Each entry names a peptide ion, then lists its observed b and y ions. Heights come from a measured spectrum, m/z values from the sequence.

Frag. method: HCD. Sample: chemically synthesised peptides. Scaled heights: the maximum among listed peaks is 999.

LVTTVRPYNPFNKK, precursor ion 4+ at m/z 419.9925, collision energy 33
147.113	766	y(1)
213.160	592	b(2)
275.208	206	y(2)
317.190	505	y(5)^2+
389.251	358	y(3)
504.269	60	y(8)^2+
522.795	853	b(9)^2+
536.319	297	y(4)
582.320	126	y(9)^2+
631.854	752	y(10)^2+
633.372	670	y(5)
682.378	999	y(11)^2+
732.902	581	y(12)^2+
747.415	53	y(6)
1007.531	96	y(8)

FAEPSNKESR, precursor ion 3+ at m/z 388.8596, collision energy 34
175.119	484	y(1)
219.113	174	b(2)
262.151	406	y(2)
360.685	84	y(6)^2+
391.194	276	y(3)
409.212	999	y(7)^2+
519.289	224	y(4)
633.331	221	y(5)
720.363	467	y(6)
817.416	498	y(7)

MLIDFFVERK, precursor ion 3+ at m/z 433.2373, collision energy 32
147.113	42	y(1)
152.111	22	y(2)^2+
245.132	211	b(2)
266.166	39	y(4)^2+
303.214	205	y(2)
339.700	104	y(5)^2+
358.216	18	b(3)
413.235	303	y(6)^2+
432.257	411	y(3)
470.748	254	y(7)^2+
473.243	50	b(4)
527.290	217	y(8)^2+
531.325	849	y(4)
576.299	10	b(9)^2+
583.832	81	y(9)^2+
620.311	10	b(5)
678.393	714	y(5)
825.462	573	y(6)
940.489	999	y(7)
1053.573	53	y(8)

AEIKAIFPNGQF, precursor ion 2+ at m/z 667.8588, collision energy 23
166.086	63	y(1)
201.087	89	b(2)
294.145	60	y(2)
314.171	41	b(3)
351.166	39	y(3)
435.758	17	b(8)^2+
442.266	32	b(4)
465.209	11	y(4)
492.779	29	b(9)^2+
513.303	116	b(5)
521.290	81	b(10)^2+
562.262	702	y(5)
567.819	31	y(10)^2+
585.319	83	b(11)^2+
626.387	643	b(6)
709.330	558	y(6)
773.456	999	b(7)
822.414	10	y(7)
870.508	35	b(8)
893.452	34	y(8)
984.551	108	b(9)
1021.547	50	y(9)
1041.573	99	b(10)
1134.631	37	y(10)
1169.631	61	b(11)

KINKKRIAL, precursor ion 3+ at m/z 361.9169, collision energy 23
132.102	95	y(1)
203.139	32	y(2)
300.713	39	y(5)^2+
306.713	12	b(5)^2+
364.761	48	y(6)^2+
384.764	18	b(6)^2+
421.782	302	y(7)^2+
441.306	14	b(7)^2+
472.324	94	y(4)
476.824	120	b(8)^2+
478.324	999	y(8)^2+
484.324	20	b(4)
600.419	77	y(5)
728.514	32	y(6)
842.557	14	y(7)

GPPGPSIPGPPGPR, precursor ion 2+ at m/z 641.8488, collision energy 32
155.081	337	b(2)
175.119	5	y(1)
252.134	66	b(3)
272.172	5	y(2)
309.156	93	b(4)
329.193	3	y(3)
339.190	3	y(7)^2+
395.732	4	y(8)^2+
406.208	9	b(5)
426.246	8	y(4)
487.775	26	y(10)^2+
493.241	16	b(6)
516.285	7	y(11)^2+
523.299	22	y(5)
564.812	79	y(12)^2+
580.320	19	y(6)
606.325	91	b(7)
613.338	248	y(13)^2+
677.373	574	y(7)
703.377	4	b(8)
760.399	4	b(9)
790.457	34	y(8)
877.489	32	y(9)
974.542	261	y(10)
1031.563	266	y(11)
1128.616	999	y(12)

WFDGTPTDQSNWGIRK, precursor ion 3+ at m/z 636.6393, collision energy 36
147.113	30	y(1)
303.214	218	y(2)
334.155	94	b(2)
416.298	94	y(3)
473.319	527	y(4)
494.770	62	y(8)^2+
552.283	87	y(9)^2+
602.807	133	y(10)^2+
651.333	999	y(11)^2+
659.399	385	y(5)
701.857	61	y(12)^2+
730.368	20	y(13)^2+
773.442	335	y(6)
787.882	55	y(14)^2+
860.474	652	y(7)
988.532	535	y(8)
1103.559	381	y(9)
1204.607	298	y(10)
1301.660	521	y(11)

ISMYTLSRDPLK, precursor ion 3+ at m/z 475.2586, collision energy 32
147.113	999	y(1)
201.123	960	b(2)
260.197	192	y(2)
357.250	534	y(3)
546.806	188	y(9)^2+
612.326	244	y(10)^2+
655.842	621	y(11)^2+
715.410	193	y(6)
828.494	238	y(7)
929.541	270	y(8)
1092.605	211	y(9)